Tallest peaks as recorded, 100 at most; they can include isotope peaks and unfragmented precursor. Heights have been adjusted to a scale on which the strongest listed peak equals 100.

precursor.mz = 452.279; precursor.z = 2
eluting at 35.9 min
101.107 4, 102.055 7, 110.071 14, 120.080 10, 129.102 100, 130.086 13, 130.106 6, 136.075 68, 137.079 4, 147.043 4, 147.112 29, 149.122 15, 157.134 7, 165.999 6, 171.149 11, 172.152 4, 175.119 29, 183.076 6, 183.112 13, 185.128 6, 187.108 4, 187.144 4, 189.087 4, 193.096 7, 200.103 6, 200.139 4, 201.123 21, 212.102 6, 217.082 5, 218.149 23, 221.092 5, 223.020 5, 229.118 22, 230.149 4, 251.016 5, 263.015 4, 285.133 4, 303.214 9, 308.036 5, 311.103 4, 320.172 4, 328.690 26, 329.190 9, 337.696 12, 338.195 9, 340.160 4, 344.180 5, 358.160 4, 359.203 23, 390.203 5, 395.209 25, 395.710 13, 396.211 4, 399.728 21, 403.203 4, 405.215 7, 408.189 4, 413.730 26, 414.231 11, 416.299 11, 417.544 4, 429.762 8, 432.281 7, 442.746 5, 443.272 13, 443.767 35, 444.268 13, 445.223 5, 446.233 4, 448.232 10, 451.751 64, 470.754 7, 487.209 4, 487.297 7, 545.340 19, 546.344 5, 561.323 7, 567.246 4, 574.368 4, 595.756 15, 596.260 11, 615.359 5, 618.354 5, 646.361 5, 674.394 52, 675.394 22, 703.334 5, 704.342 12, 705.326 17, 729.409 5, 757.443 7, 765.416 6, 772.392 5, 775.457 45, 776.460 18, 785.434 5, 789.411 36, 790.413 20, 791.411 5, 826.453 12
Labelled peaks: 147.11 = y1 +K; 218.15 = y2 +A; 432.28 = y4 +TL; 561.32 = y5 +E; 775.46 = y7 +TL; 230.15 = b2 +KT; 757.44 = b7; 129.10 = y1-H2O; 130.09 = y1-NH3; 200.14 = y2-H2O; 201.12 = y2-NH3; 101.11 = a1; 443.27 = p-H2O++; 443.77 = p-NH3++; 102.06 = imm(E); 130.11 = y1-H2O iso1; 444.27 = p-NH3++ iso1; 776.46 = y7 iso1
Proposed sequence: KTLETLAK [98%]
Modifications: none | Molecular formula: C40H74N10O13 | Calculated monoisotopic mass: 902.5437 Da | Share of listed intensity explained: 28% | Cleavages seen: 6 of 7 | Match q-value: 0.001 | Protein match: RNA-binding protein KhpB (khpB, C0CT08) | Protein positions: 145-152 | Species: [Clostridium] asparagiforme
Likely interfering peptide: LDEELKR (2+), giving 175.12 = y1; 229.12 = b2; 303.21 = y2; 358.16 = b3; 416.30 = y3; 545.34 = y4; 789.41 = y6

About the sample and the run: Recorded for this sample: material: cell lysate; treatment: vehicle (DMSO); time: 4 h. Digestion enzyme: trypsin. Spectra were acquired on Orbitrap Fusion.